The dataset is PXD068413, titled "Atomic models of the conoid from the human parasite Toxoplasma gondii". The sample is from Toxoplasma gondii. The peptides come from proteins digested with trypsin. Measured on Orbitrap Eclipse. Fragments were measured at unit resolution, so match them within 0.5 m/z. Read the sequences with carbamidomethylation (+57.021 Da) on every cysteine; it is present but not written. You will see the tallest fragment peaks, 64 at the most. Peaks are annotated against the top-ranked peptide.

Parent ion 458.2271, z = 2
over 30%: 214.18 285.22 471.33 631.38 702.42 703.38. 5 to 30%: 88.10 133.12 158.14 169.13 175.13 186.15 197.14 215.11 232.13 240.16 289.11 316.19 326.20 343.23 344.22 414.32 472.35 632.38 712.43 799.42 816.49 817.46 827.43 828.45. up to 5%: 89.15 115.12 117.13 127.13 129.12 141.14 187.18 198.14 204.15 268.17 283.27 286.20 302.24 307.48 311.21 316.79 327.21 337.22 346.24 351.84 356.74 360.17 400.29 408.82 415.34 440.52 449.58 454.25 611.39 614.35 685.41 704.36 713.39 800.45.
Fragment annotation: [(175.13, "y1 +R"), (343.23, "y3 +PA"), (414.32, "y4 +A"), (471.33, "y5 +G"), (631.38, "y6 +C"), (316.19, "y6++"), (702.42, "y7 +A"), (816.49, "y8 +N"), (214.18, "b2 +VN"), (285.22, "b3 +A"), (158.14, "y1-NH3"), (326.20, "y3-NH3"), (614.35, "y6-NH3"), (685.41, "y7-NH3"), (799.42, "y8-NH3"), (197.14, "b2-NH3"), (268.17, "b3-NH3"), (186.15, "a2"), (415.34, "y4 isotope"), (472.35, "y5 isotope"), (632.38, "y6 isotope"), (703.38, "y7 isotope"), (800.45, "y8-NH3 isotope"), (817.46, "y8 isotope")]
Proposed sequence: VNACGAPAR 99%
Molecular formula: C36H62N14O12S; Intensity explained: 77%; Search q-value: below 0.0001; Precursor neutral mass: 914.440 Da